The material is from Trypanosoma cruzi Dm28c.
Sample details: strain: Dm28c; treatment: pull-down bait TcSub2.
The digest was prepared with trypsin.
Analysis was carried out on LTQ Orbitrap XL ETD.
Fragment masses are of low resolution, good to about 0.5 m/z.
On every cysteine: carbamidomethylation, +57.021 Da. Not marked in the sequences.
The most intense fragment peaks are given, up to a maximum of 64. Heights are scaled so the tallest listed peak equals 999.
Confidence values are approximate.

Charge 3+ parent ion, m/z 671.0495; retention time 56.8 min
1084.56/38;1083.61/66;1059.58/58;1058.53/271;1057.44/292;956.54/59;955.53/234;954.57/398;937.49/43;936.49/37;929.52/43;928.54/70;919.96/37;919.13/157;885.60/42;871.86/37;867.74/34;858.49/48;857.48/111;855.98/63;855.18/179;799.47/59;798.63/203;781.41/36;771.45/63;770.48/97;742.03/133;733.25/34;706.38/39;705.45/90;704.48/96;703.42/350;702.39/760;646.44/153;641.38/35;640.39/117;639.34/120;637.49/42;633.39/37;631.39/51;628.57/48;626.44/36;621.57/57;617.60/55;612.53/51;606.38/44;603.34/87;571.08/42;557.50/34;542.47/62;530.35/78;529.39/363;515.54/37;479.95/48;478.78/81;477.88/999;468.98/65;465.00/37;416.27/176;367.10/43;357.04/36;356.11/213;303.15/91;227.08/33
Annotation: y2 = 303.15 | y3 = 416.27 | y6 = 770.48 | y7 = 857.48 | y8 = 954.57 | y8^2 = 477.88 | y9 = 1083.61 | y9^2 = 542.47 | b6 = 603.34 | b7 = 702.39 | b9 = 928.54 | b10 = 1057.44 | b14^2 = 742.03 | b15^2 = 798.63 | b16^2 = 855.18 | b17^2 = 919.13 | y5-H2O = 639.34 | y8-H2O = 936.49 | y8-NH3 = 937.49 | y11-H2O^2 = 646.44 | b8-H2O = 781.41 | y4 or b10^2 = 529.39 | b7 isotope = 703.42 | y7 isotope = 858.49 | b9 isotope = 929.52 | y8 isotope = 955.53 | y9 isotope = 1084.56
Candidates:
  AAPHLLVPEEPSLQLIQR	99%
Formula: C91H151N25O26
Cleavages seen: 10 of 17
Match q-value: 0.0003
Organism: Trypanosoma cruzi
Observed mass: 2010.127 Da
Residues whose order the peaks leave open: A1-L6, P8-E9, L13-Q14